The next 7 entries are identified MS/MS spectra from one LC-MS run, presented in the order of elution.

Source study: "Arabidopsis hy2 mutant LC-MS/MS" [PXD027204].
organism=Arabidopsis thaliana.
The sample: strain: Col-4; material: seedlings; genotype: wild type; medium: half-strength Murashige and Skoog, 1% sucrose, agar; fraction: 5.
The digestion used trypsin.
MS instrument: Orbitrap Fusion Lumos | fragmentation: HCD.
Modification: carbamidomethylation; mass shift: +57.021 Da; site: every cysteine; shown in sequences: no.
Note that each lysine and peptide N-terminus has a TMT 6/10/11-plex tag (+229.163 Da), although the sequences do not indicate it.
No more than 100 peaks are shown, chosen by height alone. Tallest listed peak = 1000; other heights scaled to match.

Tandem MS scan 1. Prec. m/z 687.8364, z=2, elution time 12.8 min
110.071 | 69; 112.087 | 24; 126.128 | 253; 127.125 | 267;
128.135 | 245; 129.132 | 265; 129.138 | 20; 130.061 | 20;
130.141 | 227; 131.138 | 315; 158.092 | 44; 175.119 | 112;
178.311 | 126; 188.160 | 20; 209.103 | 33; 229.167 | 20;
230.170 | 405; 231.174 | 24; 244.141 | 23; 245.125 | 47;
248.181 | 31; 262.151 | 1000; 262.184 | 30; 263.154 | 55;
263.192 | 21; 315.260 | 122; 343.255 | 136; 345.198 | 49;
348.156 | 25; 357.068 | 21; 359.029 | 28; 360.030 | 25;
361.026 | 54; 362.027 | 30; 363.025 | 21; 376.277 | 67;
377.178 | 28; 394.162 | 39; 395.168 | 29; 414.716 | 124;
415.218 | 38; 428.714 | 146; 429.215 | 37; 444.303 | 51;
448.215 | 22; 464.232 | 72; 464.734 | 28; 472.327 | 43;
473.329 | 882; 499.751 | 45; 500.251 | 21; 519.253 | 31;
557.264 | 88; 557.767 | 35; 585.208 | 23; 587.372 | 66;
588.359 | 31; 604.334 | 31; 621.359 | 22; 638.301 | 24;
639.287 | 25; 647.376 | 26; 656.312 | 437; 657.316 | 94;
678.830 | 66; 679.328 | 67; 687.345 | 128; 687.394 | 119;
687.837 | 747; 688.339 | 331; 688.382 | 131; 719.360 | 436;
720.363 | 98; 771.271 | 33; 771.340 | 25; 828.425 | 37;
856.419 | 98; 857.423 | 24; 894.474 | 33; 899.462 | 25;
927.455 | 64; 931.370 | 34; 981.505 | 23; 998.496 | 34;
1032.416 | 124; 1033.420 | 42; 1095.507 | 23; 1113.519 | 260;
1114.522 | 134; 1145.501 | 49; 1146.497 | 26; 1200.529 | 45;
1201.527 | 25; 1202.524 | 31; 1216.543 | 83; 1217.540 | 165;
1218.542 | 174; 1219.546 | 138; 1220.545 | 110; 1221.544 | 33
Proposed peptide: ITCDHAADSR [99%]
Calculated mass: 1373.6561 Da
Precursor error: +1.6 ppm
Explained intensity: 70%
Order not shown by the fragments: none
Ion assignments:
imm. H	110.071
imm. R-NH3	112.087
reporter ion	126.128
reporter ion	127.125
reporter ion	128.135
reporter ion	129.132
reporter ion	129.138
reporter ion	130.141
reporter ion	131.138
y(1)-NH3+	158.092
y(1)+	175.119
HA internal	209.103
whole tag	230.170
whole tag iso1	231.174
y(2)-H2O+	244.141
y(2)-NH3+	245.125
y(2)+	262.151
y(2)+ iso1	263.154
a(1)+	315.260
b(1)+	343.255
y(3)+	377.178
DHAA internal	395.168
b(5)++	428.714
b(5)++ iso1	429.215
b(2)+	444.303
y(4)+	448.215
b(6)++	464.232
b(6)++ iso1	464.734
b(7)++	499.751
b(7)++ iso1	500.251
y(5)+	519.253
b(8)++	557.264
b(8)++ iso1	557.767
b(3)+	604.334
y(6)-H2O+	638.301
y(6)-NH3+	639.287
y(6)+	656.312
y(6)+ iso1	657.316
precursor-H2O++	678.830
precursor-NH3++	679.328
precursor++	687.837
precursor++ iso1	688.339
b(4)+	719.360
b(4)+ iso1	720.363
y(7)+	771.340
a(5)+	828.425
b(5)+	856.419
b(5)+ iso1	857.423
a(6)+	899.462
b(6)+	927.455
y(8)+	931.370
b(7)+	998.496
y(9)+	1032.416
y(9)+ iso1	1033.420
b(8)-H2O+	1095.507
b(8)+	1113.519
b(8)+ iso1	1114.522

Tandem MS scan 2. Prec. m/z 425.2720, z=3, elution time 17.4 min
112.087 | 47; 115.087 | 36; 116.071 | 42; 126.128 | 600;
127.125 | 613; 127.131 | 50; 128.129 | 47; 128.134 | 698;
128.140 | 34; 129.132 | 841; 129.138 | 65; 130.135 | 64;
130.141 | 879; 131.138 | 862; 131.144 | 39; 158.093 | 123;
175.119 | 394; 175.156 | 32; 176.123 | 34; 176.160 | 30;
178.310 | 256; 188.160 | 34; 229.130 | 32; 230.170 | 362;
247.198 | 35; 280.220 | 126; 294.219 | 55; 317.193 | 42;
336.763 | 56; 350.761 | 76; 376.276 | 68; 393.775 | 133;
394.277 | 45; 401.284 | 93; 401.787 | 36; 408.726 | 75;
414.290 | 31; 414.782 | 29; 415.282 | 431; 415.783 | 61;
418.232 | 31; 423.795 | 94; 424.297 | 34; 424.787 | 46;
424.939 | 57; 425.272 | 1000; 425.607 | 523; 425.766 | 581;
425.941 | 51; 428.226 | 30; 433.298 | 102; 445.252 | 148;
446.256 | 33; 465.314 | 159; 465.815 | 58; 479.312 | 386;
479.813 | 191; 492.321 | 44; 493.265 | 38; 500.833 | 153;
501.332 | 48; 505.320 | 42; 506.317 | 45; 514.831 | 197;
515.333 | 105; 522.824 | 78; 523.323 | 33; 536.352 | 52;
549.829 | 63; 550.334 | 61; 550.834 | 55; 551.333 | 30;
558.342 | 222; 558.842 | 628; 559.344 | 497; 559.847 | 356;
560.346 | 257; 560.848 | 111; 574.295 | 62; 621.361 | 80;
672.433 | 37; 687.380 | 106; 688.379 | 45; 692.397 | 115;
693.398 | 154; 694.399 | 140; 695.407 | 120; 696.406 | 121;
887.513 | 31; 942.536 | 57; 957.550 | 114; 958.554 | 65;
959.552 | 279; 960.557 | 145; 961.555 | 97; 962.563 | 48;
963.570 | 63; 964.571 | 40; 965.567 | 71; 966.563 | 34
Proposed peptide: KLEQAAR [99%]
Calculated mass: 1272.7920 Da
Precursor error: +1.7 ppm
Explained intensity: 58%
Order not shown by the fragments: none
Ion assignments:
imm. R-NH3	112.087
reporter ion	126.128
reporter ion	127.125
reporter ion	127.131
reporter ion	128.129
reporter ion	128.134
reporter ion	128.140
reporter ion	129.132
reporter ion	129.138
reporter ion	130.135
reporter ion	130.141
reporter ion	131.138
reporter ion	131.144
y(1)-NH3+	158.093
y(1)+	175.119
y(1)+ iso1	176.123
y(2)-NH3+	229.130
whole tag	230.170
b(1)++	294.219
y(3)+	317.193
b(2)++	350.761
b(3)++	415.282
b(3)++ iso1	415.783
precursor+++	425.272
precursor+++ iso1	425.607
precursor+++ iso2	425.941
y(4)-NH3+	428.226
y(4)+	445.252
y(4)+ iso1	446.256
b(4)++	479.312
b(4)++ iso1	479.813
b(5)-NH3++	506.317
b(5)++	514.831
b(5)++ iso1	515.333
y(5)+	574.295
y(6)+	687.380
y(6)+ iso1	688.379

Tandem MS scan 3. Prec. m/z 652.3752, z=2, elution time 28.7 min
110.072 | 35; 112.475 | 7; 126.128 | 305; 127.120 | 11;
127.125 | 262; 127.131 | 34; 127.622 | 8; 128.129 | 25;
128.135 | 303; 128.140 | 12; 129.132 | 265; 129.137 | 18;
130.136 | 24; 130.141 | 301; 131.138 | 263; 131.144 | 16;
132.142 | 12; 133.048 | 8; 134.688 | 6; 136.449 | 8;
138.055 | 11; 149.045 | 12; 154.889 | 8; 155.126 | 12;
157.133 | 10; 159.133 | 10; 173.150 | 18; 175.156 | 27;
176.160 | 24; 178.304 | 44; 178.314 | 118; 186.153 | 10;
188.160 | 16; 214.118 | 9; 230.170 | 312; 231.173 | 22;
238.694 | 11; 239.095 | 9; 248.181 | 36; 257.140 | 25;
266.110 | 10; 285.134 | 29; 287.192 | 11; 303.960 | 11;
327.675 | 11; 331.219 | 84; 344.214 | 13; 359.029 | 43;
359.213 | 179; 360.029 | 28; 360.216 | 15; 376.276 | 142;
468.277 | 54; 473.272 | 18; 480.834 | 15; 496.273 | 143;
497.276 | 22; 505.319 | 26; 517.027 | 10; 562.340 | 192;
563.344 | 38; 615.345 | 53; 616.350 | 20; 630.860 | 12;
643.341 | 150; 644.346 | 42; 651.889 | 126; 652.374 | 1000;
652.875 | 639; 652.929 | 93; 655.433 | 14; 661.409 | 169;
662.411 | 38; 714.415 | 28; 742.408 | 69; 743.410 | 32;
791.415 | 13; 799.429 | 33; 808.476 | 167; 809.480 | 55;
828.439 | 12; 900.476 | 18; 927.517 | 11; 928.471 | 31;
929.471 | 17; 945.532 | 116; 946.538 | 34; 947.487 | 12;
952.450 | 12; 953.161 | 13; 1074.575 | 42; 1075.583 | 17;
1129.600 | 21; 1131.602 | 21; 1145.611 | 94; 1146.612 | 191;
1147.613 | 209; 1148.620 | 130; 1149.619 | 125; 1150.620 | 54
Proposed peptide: EHFVGEK [99%]
Calculated mass: 1302.7338 Da
Precursor error: +1.6 ppm
Explained intensity: 77%
Order not shown by the fragments: none
Ion assignments:
imm. H	110.072
reporter ion	126.128
reporter ion	127.120
reporter ion	127.125
reporter ion	127.131
reporter ion	128.129
reporter ion	128.135
reporter ion	128.140
reporter ion	129.132
reporter ion	129.137
reporter ion	130.136
reporter ion	130.141
reporter ion	131.138
reporter ion	131.144
reporter ion iso1	132.142
whole tag	230.170
whole tag iso1	231.173
HF-CO internal	257.140
HF internal	285.134
a(1)+	331.219
b(1)+	359.213
b(1)+ iso1	360.216
y(1)+	376.276
a(2)+	468.277
y(6)++	473.272
b(2)+	496.273
b(2)+ iso1	497.276
y(2)+	505.319
y(3)+	562.340
y(3)+ iso1	563.344
a(3)+	615.345
a(3)+ iso1	616.350
b(3)+	643.341
b(3)+ iso1	644.346
precursor++	652.374
precursor++ iso1	652.875
y(4)+	661.409
y(4)+ iso1	662.411
a(4)+	714.415
b(4)+	742.408
b(4)+ iso1	743.410
b(5)+	799.429
y(5)+	808.476
y(5)+ iso1	809.480
a(6)+	900.476
y(6)-H2O+	927.517
b(6)+	928.471
b(6)+ iso1	929.471
y(6)+	945.532
y(6)+ iso1	946.538

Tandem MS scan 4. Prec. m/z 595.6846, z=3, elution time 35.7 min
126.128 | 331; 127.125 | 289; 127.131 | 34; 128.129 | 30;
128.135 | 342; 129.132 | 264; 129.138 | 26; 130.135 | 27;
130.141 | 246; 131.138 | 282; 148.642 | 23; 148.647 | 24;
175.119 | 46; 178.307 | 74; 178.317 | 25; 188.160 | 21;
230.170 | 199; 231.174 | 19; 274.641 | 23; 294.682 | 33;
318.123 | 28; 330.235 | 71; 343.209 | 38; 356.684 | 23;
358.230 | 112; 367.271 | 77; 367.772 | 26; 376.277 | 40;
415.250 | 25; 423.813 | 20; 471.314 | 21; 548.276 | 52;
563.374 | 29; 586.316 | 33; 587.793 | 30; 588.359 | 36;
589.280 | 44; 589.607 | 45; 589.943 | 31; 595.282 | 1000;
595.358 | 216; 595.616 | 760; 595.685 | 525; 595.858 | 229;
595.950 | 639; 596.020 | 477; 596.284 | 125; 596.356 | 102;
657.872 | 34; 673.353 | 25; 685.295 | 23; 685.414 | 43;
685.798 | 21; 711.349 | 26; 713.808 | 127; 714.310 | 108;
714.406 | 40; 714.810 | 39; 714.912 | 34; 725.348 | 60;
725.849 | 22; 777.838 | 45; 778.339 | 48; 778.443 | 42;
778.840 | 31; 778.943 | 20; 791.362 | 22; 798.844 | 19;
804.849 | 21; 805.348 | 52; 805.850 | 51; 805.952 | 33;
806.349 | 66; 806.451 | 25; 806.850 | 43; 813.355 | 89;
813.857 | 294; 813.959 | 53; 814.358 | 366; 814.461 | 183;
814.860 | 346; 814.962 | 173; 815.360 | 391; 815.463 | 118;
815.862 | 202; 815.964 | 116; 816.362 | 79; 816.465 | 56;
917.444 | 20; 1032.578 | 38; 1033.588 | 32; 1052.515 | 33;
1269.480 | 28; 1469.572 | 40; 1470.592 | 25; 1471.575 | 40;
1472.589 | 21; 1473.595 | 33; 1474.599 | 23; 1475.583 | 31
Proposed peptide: QLYSESDKK [90%]
Calculated mass: 1784.0288 Da
Precursor error: +1.7 ppm
Explained intensity: 33%
Order not shown by the fragments: Y3-D7
Ion assignments:
reporter ion	126.128
reporter ion	127.125
reporter ion	127.131
reporter ion	128.129
reporter ion	128.135
reporter ion	129.132
reporter ion	129.138
reporter ion	130.135
reporter ion	130.141
reporter ion	131.138
whole tag	230.170
whole tag iso1	231.174
a(1)+	330.235
b(1)+	358.230
y(2)++	367.271
y(2)++ iso1	367.772
y(1)+	376.277
b(2)+	471.314
precursor+++	595.685
precursor+++ iso1	596.020
precursor+++ iso2	596.356
y(7)++	657.872
y(8)++	714.406
y(8)++ iso1	714.912
b(7)+	1052.515

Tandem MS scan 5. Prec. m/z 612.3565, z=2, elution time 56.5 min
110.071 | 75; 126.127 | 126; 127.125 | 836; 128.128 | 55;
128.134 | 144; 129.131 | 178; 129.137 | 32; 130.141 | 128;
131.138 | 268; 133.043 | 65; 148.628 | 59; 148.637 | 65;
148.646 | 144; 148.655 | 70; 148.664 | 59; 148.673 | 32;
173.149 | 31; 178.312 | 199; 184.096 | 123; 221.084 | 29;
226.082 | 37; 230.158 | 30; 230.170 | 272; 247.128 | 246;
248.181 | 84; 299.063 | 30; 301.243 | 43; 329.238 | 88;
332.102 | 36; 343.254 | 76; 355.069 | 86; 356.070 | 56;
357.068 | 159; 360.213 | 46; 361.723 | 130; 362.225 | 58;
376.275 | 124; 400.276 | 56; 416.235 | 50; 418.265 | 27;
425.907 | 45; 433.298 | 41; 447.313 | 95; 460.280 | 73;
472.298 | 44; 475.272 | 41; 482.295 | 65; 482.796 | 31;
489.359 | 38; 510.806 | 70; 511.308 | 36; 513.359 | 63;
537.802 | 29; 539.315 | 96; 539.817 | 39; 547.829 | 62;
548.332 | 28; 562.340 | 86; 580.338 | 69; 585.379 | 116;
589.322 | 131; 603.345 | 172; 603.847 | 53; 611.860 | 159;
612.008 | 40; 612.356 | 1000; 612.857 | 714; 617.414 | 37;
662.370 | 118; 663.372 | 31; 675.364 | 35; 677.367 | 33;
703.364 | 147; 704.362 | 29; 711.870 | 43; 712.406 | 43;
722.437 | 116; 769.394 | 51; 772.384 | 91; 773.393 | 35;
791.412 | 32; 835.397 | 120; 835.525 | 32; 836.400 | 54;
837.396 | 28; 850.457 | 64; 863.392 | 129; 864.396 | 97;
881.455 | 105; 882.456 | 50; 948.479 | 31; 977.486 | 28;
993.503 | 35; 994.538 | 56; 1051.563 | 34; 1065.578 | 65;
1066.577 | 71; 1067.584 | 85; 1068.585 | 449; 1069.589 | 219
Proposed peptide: LGFDEGK [90%]
Calculated mass: 1222.6963 Da
Precursor error: +1.7 ppm
Explained intensity: 45%
Order not shown by the fragments: none
Ion assignments:
reporter ion	126.127
reporter ion	127.125
reporter ion	128.128
reporter ion	128.134
reporter ion	129.131
reporter ion	129.137
reporter ion	130.141
reporter ion	131.138
whole tag	230.170
b(1)+	343.254
y(1)+	376.275
b(2)+	400.276
y(2)+	433.298
y(3)+	562.340
precursor-H2O++	603.345
precursor-H2O++ iso1	603.847
precursor++	612.356
precursor++ iso1	612.857
b(4)+	662.370
b(4)+ iso1	663.372
y(4)+	677.367
b(5)+	791.412
y(6)+	881.455
y(6)+ iso1	882.456

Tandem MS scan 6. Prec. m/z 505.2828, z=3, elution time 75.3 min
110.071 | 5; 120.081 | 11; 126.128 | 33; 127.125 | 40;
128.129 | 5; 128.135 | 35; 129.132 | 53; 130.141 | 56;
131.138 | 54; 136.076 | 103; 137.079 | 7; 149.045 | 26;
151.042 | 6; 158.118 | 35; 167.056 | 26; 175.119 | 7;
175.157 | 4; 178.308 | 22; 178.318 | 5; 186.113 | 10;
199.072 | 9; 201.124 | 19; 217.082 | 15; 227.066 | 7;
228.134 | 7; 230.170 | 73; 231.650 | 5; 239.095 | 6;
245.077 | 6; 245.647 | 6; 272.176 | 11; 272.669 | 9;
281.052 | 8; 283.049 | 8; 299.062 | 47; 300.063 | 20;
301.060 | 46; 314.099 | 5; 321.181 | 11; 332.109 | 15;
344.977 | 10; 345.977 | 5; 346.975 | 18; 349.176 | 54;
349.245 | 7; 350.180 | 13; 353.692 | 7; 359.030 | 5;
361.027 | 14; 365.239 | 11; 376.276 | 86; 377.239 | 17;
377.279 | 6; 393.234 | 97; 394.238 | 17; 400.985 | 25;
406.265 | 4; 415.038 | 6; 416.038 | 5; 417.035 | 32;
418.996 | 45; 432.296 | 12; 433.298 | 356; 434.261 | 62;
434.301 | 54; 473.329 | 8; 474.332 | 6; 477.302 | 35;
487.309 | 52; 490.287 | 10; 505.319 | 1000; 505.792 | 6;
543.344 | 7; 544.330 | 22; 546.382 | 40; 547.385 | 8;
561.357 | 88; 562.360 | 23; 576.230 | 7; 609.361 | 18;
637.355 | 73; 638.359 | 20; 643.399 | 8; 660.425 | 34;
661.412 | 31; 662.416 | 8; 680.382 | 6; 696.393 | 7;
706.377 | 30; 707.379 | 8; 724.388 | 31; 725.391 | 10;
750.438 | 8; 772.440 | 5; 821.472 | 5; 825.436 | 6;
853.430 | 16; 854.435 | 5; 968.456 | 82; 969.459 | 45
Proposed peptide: YPFSEDLGK [99%]
Calculated mass: 1512.8230 Da
Precursor error: +2.4 ppm
Explained intensity: 45%
Order not shown by the fragments: none
Ion assignments:
imm. F	120.081
reporter ion	126.128
reporter ion	127.125
reporter ion	128.129
reporter ion	128.135
reporter ion	129.132
reporter ion	130.141
reporter ion	131.138
imm. Y	136.076
imm. Y iso1	137.079
SE-H2O internal	199.072
SE internal	217.082
ED-H2O internal	227.066
whole tag	230.170
ED internal	245.077
SED-H2O internal	314.099
SED internal	332.109
a(1)+	365.239
y(1)+	376.276
y(1)+ iso1	377.279
b(1)+	393.234
b(1)+ iso1	394.238
y(2)+	433.298
y(2)+ iso1	434.301
b(2)+	490.287
y(3)+	546.382
y(3)+ iso1	547.385
PFSED internal	576.230
a(3)+	609.361
b(3)+	637.355
b(3)+ iso1	638.359
y(4)-H2O+	643.399
y(4)+	661.412
y(4)+ iso1	662.416
a(4)+	696.393
b(4)-H2O+	706.377
b(4)-H2O+ iso1	707.379
b(4)+	724.388
b(4)+ iso1	725.391
y(5)-H2O+	772.440
a(5)+	825.436
b(5)+	853.430
b(5)+ iso1	854.435
b(6)+	968.456
b(6)+ iso1	969.459

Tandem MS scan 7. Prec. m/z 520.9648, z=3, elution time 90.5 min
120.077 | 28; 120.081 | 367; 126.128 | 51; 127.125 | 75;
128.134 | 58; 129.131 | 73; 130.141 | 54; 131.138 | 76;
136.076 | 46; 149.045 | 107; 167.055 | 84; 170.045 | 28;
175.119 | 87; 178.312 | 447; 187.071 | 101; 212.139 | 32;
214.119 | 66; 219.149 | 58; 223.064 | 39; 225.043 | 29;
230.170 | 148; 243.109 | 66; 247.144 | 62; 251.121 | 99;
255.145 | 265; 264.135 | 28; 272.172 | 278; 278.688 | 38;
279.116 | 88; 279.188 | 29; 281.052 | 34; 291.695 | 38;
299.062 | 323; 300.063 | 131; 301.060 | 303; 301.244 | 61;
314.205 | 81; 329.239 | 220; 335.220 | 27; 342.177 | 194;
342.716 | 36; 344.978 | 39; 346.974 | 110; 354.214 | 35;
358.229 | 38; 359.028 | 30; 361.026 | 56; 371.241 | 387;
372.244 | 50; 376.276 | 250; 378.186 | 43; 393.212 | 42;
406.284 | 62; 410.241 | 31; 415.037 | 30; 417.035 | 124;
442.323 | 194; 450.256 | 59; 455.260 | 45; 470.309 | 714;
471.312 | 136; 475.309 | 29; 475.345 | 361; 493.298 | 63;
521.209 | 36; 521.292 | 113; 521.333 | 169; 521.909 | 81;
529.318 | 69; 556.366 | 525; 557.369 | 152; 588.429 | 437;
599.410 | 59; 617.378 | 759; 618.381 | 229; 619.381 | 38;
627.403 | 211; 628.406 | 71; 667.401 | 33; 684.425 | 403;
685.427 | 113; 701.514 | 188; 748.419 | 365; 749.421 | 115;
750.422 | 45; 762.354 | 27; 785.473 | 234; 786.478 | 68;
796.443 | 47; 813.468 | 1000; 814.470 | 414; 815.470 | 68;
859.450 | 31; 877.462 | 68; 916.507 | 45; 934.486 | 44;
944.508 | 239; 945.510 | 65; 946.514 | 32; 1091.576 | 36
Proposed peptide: VLNAGEMFVVPR [99%]
Calculated mass: 1559.8697 Da
Precursor error: +1.9 ppm
Explained intensity: 66%
Order not shown by the fragments: none
Ion assignments:
imm. F	120.081
reporter ion	126.128
reporter ion	127.125
reporter ion	128.134
reporter ion	129.131
reporter ion	130.141
reporter ion	131.138
y(1)+	175.119
GE internal	187.071
FV-CO internal	219.149
whole tag	230.170
NAG internal	243.109
FV internal	247.144
MF-CO internal	251.121
y(2)-NH3+	255.145
y(2)+	272.172
MF internal	279.116
a(1)+	301.244
b(1)+	329.239
y(3)-NH3+	354.214
y(3)+	371.241
y(3)+ iso1	372.244
MFV internal	378.186
b(2)+	442.323
y(4)+	470.309
y(4)+ iso1	471.312
b(3)+	556.366
b(3)+ iso1	557.369
a(4)+	599.410
y(5)+	617.378
y(5)+ iso1	618.381
y(5)+ iso2	619.381
b(4)+	627.403
b(4)+ iso1	628.406
b(5)-NH3+	667.401
b(5)+	684.425
b(5)+ iso1	685.427
y(6)+	748.419
y(6)+ iso1	749.421
y(6)+ iso2	750.422
a(6)+	785.473
a(6)+ iso1	786.478
b(6)-NH3+	796.443
b(6)+	813.468
b(6)+ iso1	814.470
b(6)+ iso2	815.470
y(7)-H2O+	859.450
y(7)+	877.462
y(8)+	934.486
b(7)+	944.508
b(7)+ iso1	945.510
b(7)+ iso2	946.514
b(8)+	1091.576